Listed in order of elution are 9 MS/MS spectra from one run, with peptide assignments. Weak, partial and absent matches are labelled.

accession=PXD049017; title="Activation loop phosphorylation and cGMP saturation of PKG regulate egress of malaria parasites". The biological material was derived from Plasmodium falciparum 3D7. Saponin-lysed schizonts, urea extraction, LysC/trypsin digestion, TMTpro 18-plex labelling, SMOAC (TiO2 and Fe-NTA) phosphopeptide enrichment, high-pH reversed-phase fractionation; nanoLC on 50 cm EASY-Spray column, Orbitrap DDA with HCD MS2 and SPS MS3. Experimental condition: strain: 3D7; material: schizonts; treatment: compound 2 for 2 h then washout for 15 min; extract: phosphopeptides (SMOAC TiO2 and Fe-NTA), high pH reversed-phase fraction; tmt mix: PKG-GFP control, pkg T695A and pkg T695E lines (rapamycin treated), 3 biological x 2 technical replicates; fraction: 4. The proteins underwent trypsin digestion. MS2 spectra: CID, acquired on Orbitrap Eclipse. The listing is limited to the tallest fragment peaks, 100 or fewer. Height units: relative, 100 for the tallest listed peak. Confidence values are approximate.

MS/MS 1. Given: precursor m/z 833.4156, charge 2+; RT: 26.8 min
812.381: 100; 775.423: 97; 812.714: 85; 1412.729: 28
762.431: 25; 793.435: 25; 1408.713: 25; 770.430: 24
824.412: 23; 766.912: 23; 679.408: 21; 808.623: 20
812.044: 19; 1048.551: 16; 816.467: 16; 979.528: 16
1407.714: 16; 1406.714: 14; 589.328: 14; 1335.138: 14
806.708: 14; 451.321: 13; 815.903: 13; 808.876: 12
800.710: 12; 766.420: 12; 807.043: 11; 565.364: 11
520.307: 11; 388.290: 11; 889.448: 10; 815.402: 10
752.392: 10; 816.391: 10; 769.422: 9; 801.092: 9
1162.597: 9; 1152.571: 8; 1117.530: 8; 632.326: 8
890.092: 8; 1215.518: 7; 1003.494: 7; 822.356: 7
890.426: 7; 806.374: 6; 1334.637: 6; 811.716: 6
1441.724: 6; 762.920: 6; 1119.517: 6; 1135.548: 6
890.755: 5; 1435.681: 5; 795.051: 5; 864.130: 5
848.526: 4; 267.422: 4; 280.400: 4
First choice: [TMTpro]-TNS[Phospho]YHNNK[TMTpro]
Match confidence: 99%
Other possibilities: none close
Chemical formula: C56[13C]14H111N16[15N]4O24P; Calculated monoisotopic mass: 1664.8169 Da
Matched peaks:
y(1): 451.321
b(2): 520.307
y(2): 565.364
b(3)-H3PO4: 589.328
y(3): 679.408
b(4)-H3PO4: 752.392
y(4): 816.467
precursor-H2O++: 824.412
b(5)-H3PO4: 889.448
y(5): 979.528
b(6)-H3PO4: 1003.494
y(6)-H3PO4: 1048.551
b(7)-H3PO4: 1117.530
y(7)-H3PO4: 1162.597
b(7): 1215.518

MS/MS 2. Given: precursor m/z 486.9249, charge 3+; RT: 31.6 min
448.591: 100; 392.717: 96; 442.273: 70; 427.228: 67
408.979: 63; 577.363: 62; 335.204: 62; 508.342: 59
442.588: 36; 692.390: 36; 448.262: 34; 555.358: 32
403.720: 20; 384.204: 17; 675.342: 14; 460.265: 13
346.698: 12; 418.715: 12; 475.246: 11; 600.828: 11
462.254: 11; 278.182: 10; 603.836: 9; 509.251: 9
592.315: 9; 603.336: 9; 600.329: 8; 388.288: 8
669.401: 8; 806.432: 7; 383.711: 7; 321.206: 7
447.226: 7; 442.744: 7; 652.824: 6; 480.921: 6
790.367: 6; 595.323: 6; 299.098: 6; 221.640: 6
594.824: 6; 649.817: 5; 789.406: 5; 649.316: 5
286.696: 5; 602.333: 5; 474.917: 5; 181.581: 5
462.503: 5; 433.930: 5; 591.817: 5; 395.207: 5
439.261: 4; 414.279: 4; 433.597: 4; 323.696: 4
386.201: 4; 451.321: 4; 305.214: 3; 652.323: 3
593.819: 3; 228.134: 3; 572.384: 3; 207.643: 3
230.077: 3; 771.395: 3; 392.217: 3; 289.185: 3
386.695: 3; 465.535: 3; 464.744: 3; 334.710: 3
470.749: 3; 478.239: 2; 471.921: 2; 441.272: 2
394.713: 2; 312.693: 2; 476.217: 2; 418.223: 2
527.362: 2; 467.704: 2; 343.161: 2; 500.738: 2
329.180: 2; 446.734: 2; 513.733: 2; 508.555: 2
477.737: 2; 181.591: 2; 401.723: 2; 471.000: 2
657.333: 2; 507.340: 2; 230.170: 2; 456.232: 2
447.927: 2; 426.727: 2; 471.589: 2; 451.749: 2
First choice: [TMTpro]-HLNDS[Phospho]GK[TMTpro]
Match confidence: 99%
Other possibilities: none close
Chemical formula: C47[13C]14H102N13[15N]4O21P; Calculated monoisotopic mass: 1457.7525 Da
Matched peaks:
b(1)++: 221.640
int LN: 228.134
int ND: 230.077
b(2)++: 278.182
y(3)-H3PO4++: 289.185
intact tag: 305.214
b(3)++: 335.204
int LND: 343.161
y(4)-H3PO4++: 346.698
b(4)-H2O++: 383.711
b(4)-NH3++: 384.204
b(4)++: 392.717
y(5)-H3PO4++: 403.720
a(1): 414.279
b(5)-H3PO4++: 427.228
b(1): 442.273
y(1): 451.321
y(6)-H3PO4++: 460.265
b(5)-NH3++: 467.704
b(5)++: 476.217
precursor-H2O+++: 480.921
y(6)-NH3++: 500.738
y(2): 508.342
y(6)++: 509.251
a(2): 527.362
b(2): 555.358
y(3)-H3PO4: 577.363
y(3)-H2O: 657.333
b(3): 669.401
y(3): 675.342
y(4)-H3PO4: 692.390
y(4): 790.367
y(5)-H3PO4: 806.432

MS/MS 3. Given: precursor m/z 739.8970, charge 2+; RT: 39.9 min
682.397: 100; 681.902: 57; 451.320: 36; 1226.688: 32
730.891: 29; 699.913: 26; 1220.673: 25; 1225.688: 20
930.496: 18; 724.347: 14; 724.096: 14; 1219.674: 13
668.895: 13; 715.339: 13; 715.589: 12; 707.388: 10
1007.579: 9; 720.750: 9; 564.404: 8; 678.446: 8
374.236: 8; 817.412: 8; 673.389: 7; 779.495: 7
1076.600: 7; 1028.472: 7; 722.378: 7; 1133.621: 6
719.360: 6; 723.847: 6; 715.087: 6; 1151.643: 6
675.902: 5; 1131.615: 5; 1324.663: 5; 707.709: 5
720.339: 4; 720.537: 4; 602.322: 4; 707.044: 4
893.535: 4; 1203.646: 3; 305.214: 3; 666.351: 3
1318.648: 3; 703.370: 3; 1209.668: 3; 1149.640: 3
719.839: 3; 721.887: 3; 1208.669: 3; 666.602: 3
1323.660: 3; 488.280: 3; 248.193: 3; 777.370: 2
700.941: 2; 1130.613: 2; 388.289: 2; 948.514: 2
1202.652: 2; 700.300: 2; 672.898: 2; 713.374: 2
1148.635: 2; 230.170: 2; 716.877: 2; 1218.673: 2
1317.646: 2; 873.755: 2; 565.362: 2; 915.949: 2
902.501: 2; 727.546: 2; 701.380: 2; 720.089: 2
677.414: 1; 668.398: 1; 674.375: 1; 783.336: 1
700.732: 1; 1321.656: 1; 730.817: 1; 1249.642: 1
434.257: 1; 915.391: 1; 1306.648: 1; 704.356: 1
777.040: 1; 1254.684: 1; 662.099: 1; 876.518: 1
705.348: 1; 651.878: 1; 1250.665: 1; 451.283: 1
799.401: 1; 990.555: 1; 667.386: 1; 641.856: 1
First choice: [TMTpro]-S[Phospho]NNTNIK[TMTpro]
Match confidence: 99%
Other possibilities: none close
Chemical formula: C47[13C]14H106N13[15N]4O22P; Calculated monoisotopic mass: 1477.7787 Da
Matched peaks:
intact tag: 305.214
y(1): 451.320
b(2)-H3PO4: 488.280
y(2): 564.404
b(3)-H3PO4: 602.322
y(3): 678.446
b(3): 700.300
b(4)-H3PO4: 703.370
precursor-H2O++: 730.891
y(4): 779.495
b(4)-H2O: 783.336
b(5)-H3PO4: 817.412
y(5)-NH3: 876.518
y(5): 893.535
b(5): 915.391
b(6)-H3PO4: 930.496
y(6)-NH3: 990.555
y(6): 1007.579
b(6): 1028.472

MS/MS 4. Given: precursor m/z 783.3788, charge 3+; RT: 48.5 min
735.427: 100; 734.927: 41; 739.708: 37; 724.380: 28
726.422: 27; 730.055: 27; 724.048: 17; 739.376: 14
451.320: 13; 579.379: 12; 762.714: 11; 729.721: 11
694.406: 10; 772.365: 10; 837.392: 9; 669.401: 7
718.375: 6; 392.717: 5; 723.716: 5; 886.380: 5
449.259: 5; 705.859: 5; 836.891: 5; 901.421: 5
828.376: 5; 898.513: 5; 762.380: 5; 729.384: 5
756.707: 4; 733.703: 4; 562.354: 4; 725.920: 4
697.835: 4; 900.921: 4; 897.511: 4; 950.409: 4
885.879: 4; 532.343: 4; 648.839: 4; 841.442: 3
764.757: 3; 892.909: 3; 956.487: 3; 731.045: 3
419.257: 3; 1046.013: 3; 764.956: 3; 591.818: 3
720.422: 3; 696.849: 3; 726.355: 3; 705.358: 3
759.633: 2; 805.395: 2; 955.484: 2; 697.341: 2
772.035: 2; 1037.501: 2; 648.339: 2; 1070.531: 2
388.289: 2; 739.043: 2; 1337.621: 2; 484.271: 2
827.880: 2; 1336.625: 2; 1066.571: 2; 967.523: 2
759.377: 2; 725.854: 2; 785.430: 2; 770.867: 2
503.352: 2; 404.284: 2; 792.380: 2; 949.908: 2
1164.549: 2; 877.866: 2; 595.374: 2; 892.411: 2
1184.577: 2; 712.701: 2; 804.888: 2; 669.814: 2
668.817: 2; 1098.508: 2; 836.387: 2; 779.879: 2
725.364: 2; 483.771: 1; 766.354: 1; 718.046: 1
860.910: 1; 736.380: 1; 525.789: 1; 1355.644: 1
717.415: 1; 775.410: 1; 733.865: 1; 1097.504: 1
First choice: [TMTpro]-NLHDLS[Phospho]TNNNM[Oxidation]DQK[TMTpro]
Match confidence: 75%
Other possibilities: [TMTpro]-NLHDLST[Phospho]NNNM[Oxidation]DQK[TMTpro] (confidence 15%)
The doubt is over which residue is modified.
Matched peaks under the best match:
b(4)++: 392.717
b(1): 419.257
b(5)++: 449.259
y(1): 451.320
b(6)-H3PO4++: 483.771
b(2): 532.343
y(2)-NH3: 562.354
y(2): 579.379
b(9)-H3PO4++: 648.339
b(3): 669.401
y(3): 694.406
b(10)-H3PO4++: 705.358
y(10)-H3PO4++: 733.865
b(12)-H3PO4++: 836.387
y(4): 841.442
b(5): 897.511
y(5): 955.484

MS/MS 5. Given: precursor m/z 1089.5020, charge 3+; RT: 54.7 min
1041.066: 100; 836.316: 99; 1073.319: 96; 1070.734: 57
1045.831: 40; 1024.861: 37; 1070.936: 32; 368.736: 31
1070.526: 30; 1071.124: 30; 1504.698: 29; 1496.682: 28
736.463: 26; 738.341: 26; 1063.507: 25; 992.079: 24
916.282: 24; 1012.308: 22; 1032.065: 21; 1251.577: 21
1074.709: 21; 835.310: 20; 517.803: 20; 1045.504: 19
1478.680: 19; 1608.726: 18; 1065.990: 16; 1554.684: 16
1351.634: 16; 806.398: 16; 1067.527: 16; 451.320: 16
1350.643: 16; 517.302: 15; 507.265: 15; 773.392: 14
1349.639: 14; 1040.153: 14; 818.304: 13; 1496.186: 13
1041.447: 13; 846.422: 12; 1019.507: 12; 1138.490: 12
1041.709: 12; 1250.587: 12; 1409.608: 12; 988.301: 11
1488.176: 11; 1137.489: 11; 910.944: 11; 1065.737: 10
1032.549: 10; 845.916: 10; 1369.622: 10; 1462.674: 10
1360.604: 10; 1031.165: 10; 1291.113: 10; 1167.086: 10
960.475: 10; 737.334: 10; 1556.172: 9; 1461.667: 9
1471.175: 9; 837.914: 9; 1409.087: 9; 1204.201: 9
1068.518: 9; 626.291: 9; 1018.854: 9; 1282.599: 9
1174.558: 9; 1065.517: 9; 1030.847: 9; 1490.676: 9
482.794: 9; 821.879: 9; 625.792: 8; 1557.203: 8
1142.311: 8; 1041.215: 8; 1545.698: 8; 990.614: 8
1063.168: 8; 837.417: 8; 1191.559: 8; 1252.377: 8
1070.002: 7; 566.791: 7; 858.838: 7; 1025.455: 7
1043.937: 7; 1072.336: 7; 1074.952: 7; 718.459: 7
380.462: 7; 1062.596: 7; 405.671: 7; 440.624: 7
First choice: [TMTpro]-GNNSEC[Carbamidomethyl]GNIVEEQNNGDS[Phospho]LDERK[TMTpro]
Match confidence: 90%
Other possibilities: none close
Chemical formula: C115[13C]14H211N36[15N]4O54PS; Calculated monoisotopic mass: 3265.4804 Da
Matched peaks:
y(3)++: 368.736
y(1): 451.320
y(5)++: 482.794
y(6)-H3PO4++: 517.302
y(3)-H2O: 718.459
y(3): 736.463
b(5): 806.398
y(11)-NH3++: 821.879
y(12)-H3PO4++: 845.916
y(12)-H3PO4++ isotope: 846.422
y(15)++: 1065.517
b(8): 1137.489
b(8) isotope: 1138.490
b(9): 1250.587
b(10): 1349.639
b(10) isotope: 1350.643
b(11)-NH3: 1461.667
b(11)-NH3 isotope: 1462.674
b(11): 1478.680

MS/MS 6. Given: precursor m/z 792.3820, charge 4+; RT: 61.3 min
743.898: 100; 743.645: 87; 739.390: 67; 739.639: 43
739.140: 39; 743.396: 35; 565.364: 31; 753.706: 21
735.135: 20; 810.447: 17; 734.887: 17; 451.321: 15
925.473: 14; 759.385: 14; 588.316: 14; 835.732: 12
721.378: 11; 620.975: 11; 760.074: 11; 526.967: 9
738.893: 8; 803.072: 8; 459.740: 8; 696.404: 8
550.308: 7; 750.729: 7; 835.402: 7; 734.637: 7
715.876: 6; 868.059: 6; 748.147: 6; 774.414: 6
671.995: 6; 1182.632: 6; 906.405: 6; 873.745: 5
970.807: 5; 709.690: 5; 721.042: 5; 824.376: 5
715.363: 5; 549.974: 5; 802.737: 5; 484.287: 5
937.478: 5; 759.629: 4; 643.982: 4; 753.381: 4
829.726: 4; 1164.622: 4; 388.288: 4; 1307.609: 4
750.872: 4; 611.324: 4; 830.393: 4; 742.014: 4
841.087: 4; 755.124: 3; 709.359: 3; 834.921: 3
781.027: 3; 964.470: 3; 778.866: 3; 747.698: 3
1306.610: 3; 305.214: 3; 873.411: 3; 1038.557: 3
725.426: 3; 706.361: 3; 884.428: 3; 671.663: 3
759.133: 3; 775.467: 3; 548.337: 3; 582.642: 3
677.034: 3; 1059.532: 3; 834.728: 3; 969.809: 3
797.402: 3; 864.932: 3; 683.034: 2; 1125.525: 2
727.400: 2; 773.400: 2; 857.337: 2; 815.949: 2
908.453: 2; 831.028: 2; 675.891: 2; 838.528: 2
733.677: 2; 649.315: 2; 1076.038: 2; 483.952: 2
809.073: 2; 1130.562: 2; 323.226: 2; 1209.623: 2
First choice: [TMTpro]-NNRNDK[TMTpro]VES[Phospho]DS[Phospho]TIDNMNK[TMTpro]
Match confidence: 65%
Other possibilities: [TMTpro]-NNRNDK[TMTpro]VES[Phospho]DST[Phospho]IDNMNK[TMTpro] (confidence 20%); [TMTpro]-NNRNDK[TMTpro]VESDS[Phospho]T[Phospho]IDNMNK[TMTpro] (confidence 15%)
The doubt is over which residue is modified.
Matched peaks under the best match:
intact tag: 305.214
y(1): 451.321
b(5)++: 459.740
b(7)+++: 483.952
b(8)+++: 526.967
y(2)-NH3: 548.337
y(2): 565.364
b(10)+++: 620.975
b(6)++: 675.891
y(3): 696.404
b(7)++: 725.426
y(4): 810.447
b(15)+++: 824.376
b(9)-NH3++: 864.932
b(16)+++: 868.059
y(5)-NH3: 908.453
y(5): 925.473
y(6): 1038.557
y(13)-H3PO4++: 1076.038
y(8): 1306.610
y(8) isotope: 1307.609

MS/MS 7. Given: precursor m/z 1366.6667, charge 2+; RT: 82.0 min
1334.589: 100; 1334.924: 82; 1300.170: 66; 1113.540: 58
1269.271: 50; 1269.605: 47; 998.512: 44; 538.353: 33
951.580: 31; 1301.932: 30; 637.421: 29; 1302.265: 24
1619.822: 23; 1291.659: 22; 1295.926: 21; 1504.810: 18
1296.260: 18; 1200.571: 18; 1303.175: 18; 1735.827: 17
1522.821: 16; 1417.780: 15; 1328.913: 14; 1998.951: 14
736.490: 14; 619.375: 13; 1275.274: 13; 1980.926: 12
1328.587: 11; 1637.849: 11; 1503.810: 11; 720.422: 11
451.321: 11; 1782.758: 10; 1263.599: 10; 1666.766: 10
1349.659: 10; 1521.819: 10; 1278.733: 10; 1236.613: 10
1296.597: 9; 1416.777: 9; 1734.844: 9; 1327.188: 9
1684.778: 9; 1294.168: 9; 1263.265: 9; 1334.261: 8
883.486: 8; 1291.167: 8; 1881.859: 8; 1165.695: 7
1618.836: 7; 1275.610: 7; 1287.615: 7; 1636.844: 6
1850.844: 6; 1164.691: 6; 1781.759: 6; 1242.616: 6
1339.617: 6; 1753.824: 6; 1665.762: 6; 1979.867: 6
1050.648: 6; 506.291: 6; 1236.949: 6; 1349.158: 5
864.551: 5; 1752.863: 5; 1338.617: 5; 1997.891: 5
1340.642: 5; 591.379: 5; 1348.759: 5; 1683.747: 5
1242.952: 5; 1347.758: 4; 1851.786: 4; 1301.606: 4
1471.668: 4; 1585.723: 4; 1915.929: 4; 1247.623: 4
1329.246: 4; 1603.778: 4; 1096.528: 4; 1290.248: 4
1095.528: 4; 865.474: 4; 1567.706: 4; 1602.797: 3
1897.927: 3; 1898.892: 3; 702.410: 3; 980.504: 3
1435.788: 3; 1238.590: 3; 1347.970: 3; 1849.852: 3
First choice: [TMTpro]-SNITYDDSSS[Phospho]NNVSQVVSK[TMTpro]
Match confidence: 90%
Other possibilities: [TMTpro]-SNITYDDSS[Phospho]SNNVSQVVSK[TMTpro] (confidence 10%)
The doubt is over which residue is modified.
Chemical formula: C99[13C]14H185N26[15N]4O45P; Calculated monoisotopic mass: 2731.3199 Da
Matched peaks under the best match:
y(1): 451.321
b(2): 506.291
y(2): 538.353
a(3): 591.379
b(3): 619.375
y(3): 637.421
b(4)-H2O: 702.410
b(4): 720.422
y(4): 736.490
y(5): 864.551
b(5)-H2O: 865.474
b(5): 883.486
y(6): 951.580
b(6)-H2O: 980.504
b(6): 998.512
y(7): 1050.648
b(7)-H2O: 1095.528
b(7)-H2O isotope: 1096.528
b(7): 1113.540
y(8): 1164.691
y(8) isotope: 1165.695
b(8): 1200.571
b(9)-H2O: 1269.605
y(9): 1278.733
b(9): 1287.615
y(10)-H3PO4: 1347.758
y(10)-H3PO4 isotope: 1348.759
y(12)-H3PO4: 1521.819
y(12)-H3PO4 isotope: 1522.821
y(13)-H3PO4: 1636.844
y(13)-H3PO4 isotope: 1637.849
b(13): 1781.759
b(13) isotope: 1782.758
y(14): 1849.852

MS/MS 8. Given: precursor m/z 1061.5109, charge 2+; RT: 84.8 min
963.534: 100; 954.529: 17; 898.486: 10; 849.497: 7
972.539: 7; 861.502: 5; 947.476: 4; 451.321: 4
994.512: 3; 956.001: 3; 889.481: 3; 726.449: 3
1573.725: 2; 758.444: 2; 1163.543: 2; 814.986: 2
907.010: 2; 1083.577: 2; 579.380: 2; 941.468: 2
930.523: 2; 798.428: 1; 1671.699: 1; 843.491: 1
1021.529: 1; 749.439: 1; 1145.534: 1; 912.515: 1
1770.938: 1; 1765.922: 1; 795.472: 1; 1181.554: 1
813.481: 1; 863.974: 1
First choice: [Acetyl]-ADS[Phospho]IK[TMTpro]SS[Phospho]NSFQK[TMTpro]
Match confidence: 85%
Other possibilities: [Acetyl]-ADS[Phospho]IK[TMTpro]SSNS[Phospho]FQK[TMTpro] (confidence 10%)
The doubt is over which residue is modified.
Chemical formula: C73[13C]14H144N18[15N]4O34P2; Calculated monoisotopic mass: 2121.0042 Da
Matched peaks under the best match:
y(1): 451.321
y(2): 579.380
y(3): 726.449
y(8)-H3PO4++: 758.444
y(4)-H2O: 795.472
y(8)-H2O++: 798.428
y(4): 813.481
y(9)-H3PO4++: 814.986
b(5)-H3PO4: 843.491
y(9)++: 863.974
y(10)-H3PO4++: 898.486
b(6)-H3PO4: 930.523
b(5): 941.468
y(10)++: 947.476
y(11)-H3PO4++: 956.001
y(7)-H3PO4: 1083.577
y(7)-H2O: 1163.543
y(7): 1181.554
b(11)-H3PO4: 1573.725
b(11): 1671.699

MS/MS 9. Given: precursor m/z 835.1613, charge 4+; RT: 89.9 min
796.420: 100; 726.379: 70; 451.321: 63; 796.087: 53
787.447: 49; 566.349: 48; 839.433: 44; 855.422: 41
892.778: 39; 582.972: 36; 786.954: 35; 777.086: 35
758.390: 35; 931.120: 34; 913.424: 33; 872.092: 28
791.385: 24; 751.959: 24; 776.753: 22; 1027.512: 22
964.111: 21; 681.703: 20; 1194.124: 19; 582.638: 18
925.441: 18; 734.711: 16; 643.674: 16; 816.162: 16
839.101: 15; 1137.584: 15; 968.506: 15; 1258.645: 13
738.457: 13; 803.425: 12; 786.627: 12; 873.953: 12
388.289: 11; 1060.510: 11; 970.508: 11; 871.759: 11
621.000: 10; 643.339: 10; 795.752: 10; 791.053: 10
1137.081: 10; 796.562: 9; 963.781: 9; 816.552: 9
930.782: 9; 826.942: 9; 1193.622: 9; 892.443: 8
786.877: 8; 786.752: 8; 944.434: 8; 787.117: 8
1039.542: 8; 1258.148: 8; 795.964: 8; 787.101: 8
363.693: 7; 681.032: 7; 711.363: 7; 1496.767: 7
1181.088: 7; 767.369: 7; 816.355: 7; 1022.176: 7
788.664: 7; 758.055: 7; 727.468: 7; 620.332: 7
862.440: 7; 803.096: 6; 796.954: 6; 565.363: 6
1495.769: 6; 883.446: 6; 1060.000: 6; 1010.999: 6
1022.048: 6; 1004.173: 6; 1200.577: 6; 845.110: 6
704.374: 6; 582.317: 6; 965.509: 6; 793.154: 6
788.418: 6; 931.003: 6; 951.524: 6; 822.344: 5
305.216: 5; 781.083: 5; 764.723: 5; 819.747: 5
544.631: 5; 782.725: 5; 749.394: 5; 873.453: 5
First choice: [TMTpro]-YNESDK[TMTpro]REDIS[Phospho]LC[Carbamidomethyl]ALEC[Carbamidomethyl]DK[TMTpro]
Match confidence: 98%
Other possibilities: none close
Chemical formula: C119[13C]21H229N30[15N]6O50PS2; Calculated monoisotopic mass: 3336.6189 Da
Matched peaks:
intact tag: 305.216
y(3)++: 363.693
y(1): 451.321
y(2): 566.349
b(2): 582.317
b(9)+++: 582.638
b(9)+++ isotope: 582.972
b(10)+++: 620.332
b(3): 711.363
y(3): 726.379
y(4): 855.422
b(9)++: 873.453
b(5): 913.424
y(5): 968.506
y(6): 1039.542